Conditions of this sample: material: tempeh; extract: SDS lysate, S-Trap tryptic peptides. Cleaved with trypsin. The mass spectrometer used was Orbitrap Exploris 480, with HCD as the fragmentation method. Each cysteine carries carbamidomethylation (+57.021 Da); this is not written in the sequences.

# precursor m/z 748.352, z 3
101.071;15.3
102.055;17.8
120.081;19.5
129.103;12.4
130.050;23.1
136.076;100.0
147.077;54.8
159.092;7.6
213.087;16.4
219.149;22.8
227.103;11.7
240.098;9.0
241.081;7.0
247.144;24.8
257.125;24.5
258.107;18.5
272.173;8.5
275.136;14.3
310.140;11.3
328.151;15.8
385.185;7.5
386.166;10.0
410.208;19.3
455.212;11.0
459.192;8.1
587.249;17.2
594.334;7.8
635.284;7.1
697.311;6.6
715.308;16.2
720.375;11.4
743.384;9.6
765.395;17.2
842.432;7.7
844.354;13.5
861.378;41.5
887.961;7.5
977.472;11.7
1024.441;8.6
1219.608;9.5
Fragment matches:
136.08	imm Y
147.08	y1+
861.38	y7+
247.14	b2+
257.13	y2-H2O+
130.05	y1-NH3+
219.15	a2+
120.08	imm F
410.21	b3+
258.11	y2-NH3+
102.06	imm E
587.25	int(PETMQ)
765.40	b7+
213.09	int(PD)
715.31	int(PETMQQ)
328.15	int(PET)
101.07	imm Q
275.14	y2+
844.35	y7-NH3+
977.47	b9+
227.10	int(PE)
310.14	int(PET-H2O)
455.21	int(PDIE)
386.17	y3-NH3+
1219.61	b11+
1024.44	y8+
459.19	int(PETM)
594.33	b5+
385.19	y3-H2O+
635.28	y5+
Best match: VFYLAGNPDIEYPETMQQQ
Probability: 99%
Mods: none
Calculated monoisotopic mass: 2242.0252 Da
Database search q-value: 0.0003
Measured neutral mass: 2242.034 Da
Specificity: one end was not made by the enzyme
Order not fixed by the main ion series: V1-F2, L4-A5, G6-N7, P8-D9, I10-E11, P13-E14, T15-Q17